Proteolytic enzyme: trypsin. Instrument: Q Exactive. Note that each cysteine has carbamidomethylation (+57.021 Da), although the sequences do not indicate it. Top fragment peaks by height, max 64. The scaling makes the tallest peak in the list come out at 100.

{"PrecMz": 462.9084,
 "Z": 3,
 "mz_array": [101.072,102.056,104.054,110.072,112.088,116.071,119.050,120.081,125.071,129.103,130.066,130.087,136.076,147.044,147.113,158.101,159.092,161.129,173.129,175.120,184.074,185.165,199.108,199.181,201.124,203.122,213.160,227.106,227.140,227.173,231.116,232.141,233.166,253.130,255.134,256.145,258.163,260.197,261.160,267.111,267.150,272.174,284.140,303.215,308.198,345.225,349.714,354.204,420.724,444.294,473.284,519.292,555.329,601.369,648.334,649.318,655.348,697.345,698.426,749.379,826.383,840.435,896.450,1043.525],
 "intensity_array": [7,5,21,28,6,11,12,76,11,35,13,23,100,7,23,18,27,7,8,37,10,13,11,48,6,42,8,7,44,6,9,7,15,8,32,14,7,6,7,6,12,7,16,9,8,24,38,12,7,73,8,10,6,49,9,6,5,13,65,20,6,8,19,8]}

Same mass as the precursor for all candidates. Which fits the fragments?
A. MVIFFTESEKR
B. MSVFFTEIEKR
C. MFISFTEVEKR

Answer A: MVIFFTESEKR.

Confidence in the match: 99%
Fragment assignments: y1 (175.12), y2 (303.22), y4 (519.29), y5 (648.33), y6 (749.38), y7 (896.45), y8 (1043.53), b2 (231.12), a2 (203.12), immonium E (102.06), immonium M (104.05), immonium R-NH3 (112.09), immonium F (120.08)